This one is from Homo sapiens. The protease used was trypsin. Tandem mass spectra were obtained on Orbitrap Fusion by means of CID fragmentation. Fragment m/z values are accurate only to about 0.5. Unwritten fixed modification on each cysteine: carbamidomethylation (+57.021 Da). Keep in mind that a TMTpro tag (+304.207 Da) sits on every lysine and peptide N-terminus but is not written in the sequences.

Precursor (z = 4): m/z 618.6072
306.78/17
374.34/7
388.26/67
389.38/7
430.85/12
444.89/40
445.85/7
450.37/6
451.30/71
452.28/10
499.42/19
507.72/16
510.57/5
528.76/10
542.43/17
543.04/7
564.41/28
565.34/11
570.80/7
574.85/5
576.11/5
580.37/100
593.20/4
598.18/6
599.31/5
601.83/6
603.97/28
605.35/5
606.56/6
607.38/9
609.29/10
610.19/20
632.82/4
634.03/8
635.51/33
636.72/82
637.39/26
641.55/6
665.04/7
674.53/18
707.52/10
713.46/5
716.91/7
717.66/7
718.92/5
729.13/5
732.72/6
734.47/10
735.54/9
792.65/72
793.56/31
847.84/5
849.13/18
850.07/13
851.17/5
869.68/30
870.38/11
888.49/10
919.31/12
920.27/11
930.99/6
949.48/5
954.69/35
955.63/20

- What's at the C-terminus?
  It is lysine (K).

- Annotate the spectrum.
  - 306.78: b3++
- 388.26: b4++
- 444.89: b5++
- 451.30: y1
- 452.28: y1 isotope
- 499.42: b2
- 542.43: b12+++
- 564.41: y2
- 565.34: y2 isotope
- 580.37: b13+++
- 635.51: y3
- 636.72: b15+++
- 674.53: b16+++
- 713.46: b10++
- 734.47: y4
- 792.65: y12++
- 849.13: y13++
- 869.68: b13++
- 888.49: b5
- 919.31: b14++
- 954.69: b15++

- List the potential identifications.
  1. GHLYLPGMDHAQLVAIK (confident, 99%)

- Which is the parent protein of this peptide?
  Inactive tyrosine-protein kinase transmembrane receptor ROR1 (ROR1, Q01973), residues 490 to 506.

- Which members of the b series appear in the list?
  b2, b3, b4, b5, b10, b12, b13, b14, b15 and b16.

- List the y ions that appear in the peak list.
  y1, y2, y3, y4, y12 and y13.